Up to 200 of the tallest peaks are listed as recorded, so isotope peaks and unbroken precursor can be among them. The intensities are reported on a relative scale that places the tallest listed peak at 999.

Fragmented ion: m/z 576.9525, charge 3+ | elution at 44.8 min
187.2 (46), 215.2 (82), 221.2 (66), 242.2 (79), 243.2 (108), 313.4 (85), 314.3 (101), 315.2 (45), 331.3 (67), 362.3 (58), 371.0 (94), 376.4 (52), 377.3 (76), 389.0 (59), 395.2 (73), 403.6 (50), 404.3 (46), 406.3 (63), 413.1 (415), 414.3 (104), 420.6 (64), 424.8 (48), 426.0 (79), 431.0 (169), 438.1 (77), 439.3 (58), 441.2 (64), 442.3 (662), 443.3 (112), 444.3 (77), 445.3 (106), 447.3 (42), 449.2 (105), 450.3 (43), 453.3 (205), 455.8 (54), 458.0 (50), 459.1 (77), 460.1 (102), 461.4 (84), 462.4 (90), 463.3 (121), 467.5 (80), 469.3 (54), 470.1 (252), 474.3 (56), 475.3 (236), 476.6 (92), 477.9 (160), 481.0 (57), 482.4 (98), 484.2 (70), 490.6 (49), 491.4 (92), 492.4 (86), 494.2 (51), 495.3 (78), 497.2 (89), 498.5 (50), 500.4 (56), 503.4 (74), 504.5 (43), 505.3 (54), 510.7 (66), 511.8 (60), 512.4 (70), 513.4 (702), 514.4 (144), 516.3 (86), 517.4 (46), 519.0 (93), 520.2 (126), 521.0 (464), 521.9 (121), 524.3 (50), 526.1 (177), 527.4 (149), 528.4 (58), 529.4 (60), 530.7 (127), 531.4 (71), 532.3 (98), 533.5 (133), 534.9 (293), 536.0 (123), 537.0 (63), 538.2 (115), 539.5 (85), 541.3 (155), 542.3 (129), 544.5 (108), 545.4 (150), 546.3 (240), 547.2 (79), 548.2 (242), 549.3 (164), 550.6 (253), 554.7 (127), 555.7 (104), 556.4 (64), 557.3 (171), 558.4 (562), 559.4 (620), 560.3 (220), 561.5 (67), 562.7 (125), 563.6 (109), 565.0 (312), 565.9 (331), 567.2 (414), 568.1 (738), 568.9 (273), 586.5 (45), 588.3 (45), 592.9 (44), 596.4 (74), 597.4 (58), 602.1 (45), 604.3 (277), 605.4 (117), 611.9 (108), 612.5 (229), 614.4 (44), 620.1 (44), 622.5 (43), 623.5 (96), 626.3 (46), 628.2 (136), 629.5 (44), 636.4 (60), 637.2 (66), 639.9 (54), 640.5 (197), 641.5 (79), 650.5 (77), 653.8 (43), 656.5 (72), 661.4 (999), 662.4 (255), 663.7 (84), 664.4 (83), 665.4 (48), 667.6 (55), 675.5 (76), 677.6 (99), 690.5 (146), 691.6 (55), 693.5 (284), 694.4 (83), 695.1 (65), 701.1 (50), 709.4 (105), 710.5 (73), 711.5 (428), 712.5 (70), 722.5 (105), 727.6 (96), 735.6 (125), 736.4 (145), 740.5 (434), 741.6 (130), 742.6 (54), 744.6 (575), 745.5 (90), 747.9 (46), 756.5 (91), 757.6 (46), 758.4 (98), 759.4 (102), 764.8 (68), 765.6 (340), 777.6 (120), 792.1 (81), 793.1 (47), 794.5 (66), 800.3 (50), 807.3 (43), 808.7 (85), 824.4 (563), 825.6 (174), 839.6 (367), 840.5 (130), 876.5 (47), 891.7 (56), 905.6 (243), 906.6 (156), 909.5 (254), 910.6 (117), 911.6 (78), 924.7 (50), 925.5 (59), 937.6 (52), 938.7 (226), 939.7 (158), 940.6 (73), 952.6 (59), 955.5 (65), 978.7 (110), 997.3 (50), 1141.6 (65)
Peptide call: IKIGDYSQYGEAQEK [0.99]
Chemical formula: C76H117N19O27; Calculated monoisotopic mass: 1727.8366 Da; Share of listed intensity explained: 21%; Cleavages seen: 10 of 14; Observed mass: 1727.836 Da; Stretches of unproven order: I3-D5, S7-Q8, A12-Q13
Ions assigned: 242.2 [b2], 413.1 [y7^2], 453.3 [b8^2], 475.3 [y4], 520.2 [y9^2], 527.4 [b5], 528.4 [b5+i], 534.9 [b9^2], 604.3 [y5], 605.4 [y5+i], 628.2 [b11^2], 661.4 [y6], 662.4 [y6+i], 690.5 [b6], 691.6 [b6+i], 727.6 [b13^2], 744.6 [y13^2], 792.1 [b14^2], 808.7 [y14^2], 824.4 [y7], 825.6 [y7+i], 905.6 [b8], 906.6 [b8+i]

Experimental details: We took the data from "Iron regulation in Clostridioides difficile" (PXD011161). Source organism: Clostridioides difficile 050-P50-2011. Recorded for this sample: material: cells (cytoplasmic proteome); genotype: wild type; treatment: high iron; dose: 15 µM iron; time: exponential growth phase; medium: Clostridium difficile minimal medium (CDMM). Digestion was done with trypsin. The instrument in this experiment was LTQ Orbitrap Elite; ions were fragmented by CID. The fragment scans are low resolution (about ±0.5 m/z).